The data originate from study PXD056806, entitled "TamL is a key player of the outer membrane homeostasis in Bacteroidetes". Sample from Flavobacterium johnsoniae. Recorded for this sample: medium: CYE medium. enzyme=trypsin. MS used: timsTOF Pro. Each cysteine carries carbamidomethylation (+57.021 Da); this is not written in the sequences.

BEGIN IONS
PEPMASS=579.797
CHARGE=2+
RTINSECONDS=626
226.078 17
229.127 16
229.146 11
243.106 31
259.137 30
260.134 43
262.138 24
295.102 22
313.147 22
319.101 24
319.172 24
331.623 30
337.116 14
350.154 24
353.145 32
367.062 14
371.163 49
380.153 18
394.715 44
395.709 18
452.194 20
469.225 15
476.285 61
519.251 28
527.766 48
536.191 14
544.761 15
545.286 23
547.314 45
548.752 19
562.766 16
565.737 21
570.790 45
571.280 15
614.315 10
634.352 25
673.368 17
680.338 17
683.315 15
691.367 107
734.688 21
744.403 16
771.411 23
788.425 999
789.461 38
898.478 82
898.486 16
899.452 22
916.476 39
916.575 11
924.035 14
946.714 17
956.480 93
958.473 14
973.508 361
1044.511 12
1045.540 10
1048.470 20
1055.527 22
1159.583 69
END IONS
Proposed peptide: NAGQPGSASTIR - 0.99
Modifications: none | Formula: C46H79N17O18 | Calculated mass: 1157.5789 Da | Matched intensity: 71% | Bonds covered: 7 of 11 | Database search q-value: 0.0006 | Protein's organism: Flavobacterium johnsoniae | Termini: one end was not made by the enzyme | Order not shown by the fragments: N1-A2, S9-R12
Labelled peaks: {"226.078": "b3-NH3", "243.106": "b3", "313.147": "PGSA internal", "371.163": "b4", "394.715": "y8++", "476.285": "y4", "547.314": "y5", "570.790": "precursor-H2O++", "571.280": "precursor-NH3++", "634.352": "y6", "673.368": "y7-H2O", "683.315": "b8", "691.367": "y7", "771.411": "y8-NH3", "788.425": "y8", "898.478": "y9-H2O", "899.452": "y9-NH3", "916.476": "y9", "956.480": "y10-NH3", "973.508": "y10"}